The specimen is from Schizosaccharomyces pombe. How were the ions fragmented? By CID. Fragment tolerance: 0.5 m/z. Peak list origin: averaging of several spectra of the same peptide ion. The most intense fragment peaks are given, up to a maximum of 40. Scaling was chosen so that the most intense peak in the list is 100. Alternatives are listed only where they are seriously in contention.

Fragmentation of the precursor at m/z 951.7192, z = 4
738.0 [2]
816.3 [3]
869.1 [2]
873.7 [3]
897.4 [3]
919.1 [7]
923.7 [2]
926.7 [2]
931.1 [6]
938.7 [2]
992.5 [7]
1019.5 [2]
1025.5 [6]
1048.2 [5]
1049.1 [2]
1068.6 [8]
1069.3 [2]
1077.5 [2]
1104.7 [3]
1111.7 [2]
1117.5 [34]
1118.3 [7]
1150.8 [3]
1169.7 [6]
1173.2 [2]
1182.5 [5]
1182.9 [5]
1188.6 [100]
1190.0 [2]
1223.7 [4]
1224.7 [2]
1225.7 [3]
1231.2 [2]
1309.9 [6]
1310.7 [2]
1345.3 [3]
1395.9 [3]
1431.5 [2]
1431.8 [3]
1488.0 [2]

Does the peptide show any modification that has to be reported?
Modifications to report: none.

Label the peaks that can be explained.
738.0 y12^2+, 869.1 y14^2+, 1048.2 y18^2+, 1077.5 y8, 1104.7 y19^2+, 1117.5 y30^3+, 1188.6 y33^3+, 1223.7 y21^2+, 1225.7 b13-H2O, 1309.9 y23^2+, 1345.3 y24^2+, 1395.9 y25^2+

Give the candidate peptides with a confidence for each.
IQGGVFEVLATAGDTHLGGEDFDNALVEHFIQEFK
P(correct): 0.99

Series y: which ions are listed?
y8, y12, y14, y18, y19, y21, y23, y24, y25, y30 and y33.

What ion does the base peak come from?
Identity of m/z 1188.6: y33^3+ - the last 33 residues (GGVFEVLATAGDTHLGGEDFDNALVEHFIQEFK), charge 3+.